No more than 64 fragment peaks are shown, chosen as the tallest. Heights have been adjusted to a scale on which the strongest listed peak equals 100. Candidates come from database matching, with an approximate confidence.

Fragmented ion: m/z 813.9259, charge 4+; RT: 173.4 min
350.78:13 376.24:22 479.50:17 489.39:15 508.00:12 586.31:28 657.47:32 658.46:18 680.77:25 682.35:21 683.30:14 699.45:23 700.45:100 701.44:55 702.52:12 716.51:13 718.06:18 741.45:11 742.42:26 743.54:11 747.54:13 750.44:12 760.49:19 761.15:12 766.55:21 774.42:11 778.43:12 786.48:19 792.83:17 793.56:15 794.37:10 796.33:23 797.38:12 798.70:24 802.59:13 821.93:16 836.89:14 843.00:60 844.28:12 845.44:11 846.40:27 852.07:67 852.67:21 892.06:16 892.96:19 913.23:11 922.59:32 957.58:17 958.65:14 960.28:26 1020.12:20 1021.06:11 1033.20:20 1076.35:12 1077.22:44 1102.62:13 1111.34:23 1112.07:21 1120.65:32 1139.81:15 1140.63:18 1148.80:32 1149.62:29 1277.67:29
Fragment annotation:
- 376.24: y1 +K(+229.16)
- 489.39: y2 +L
- 700.45: y4 +PN
- 350.78: y4(2+)
- 957.58: y6 +PC(+57.02)
- 479.50: y6(2+)
- 508.00: y7(2+) +G
- 1140.63: y18(2+)
- 716.51: b4
- 1102.62: b7 +EQE
- 1020.12: b15(2+)
- 1148.80: b18(2+) +LSG
- 852.07: b20(3+) +PC(+57.02)
- 922.59: b22(3+) +PN
- 682.35: y4-H2O or b9(2+)
- 1076.35: y17(2+) or b16(2+)
- 701.44: y4 13C
Plausible peptides:
- (+229.16)-IIIFEQENFQGHSHELSGPC(+57.02)PNLK(+229.16) - near certain, 99%
PTMs: a TMT 6/10/11-plex tag on the N-terminus, carbamidomethylation on C20 and a TMT 6/10/11-plex tag on K24 | Calculated mass: 3251.6803 Da | Precursor mass error: -1.8 ppm | Cleavages seen: 9 of 23 | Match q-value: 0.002 | Source protein: Beta-crystallin B2 (Crybb2, P62696) | Residues: 19-42 | Precursor neutral mass: 3251.674 Da | Order taken from the database: I1-F4, E5-Q6, N8-E15, L16-S17, P19-C20, P21-N22

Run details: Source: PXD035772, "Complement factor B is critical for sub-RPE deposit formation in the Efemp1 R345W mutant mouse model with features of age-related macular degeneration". The biological source of the sample is Mus musculus. The protein sample was treated with trypsin for digestion. The peptide ions were fragmented by CID; the mass spectrometer was Orbitrap Fusion Lumos. Fragment tolerance: 0.5 m/z.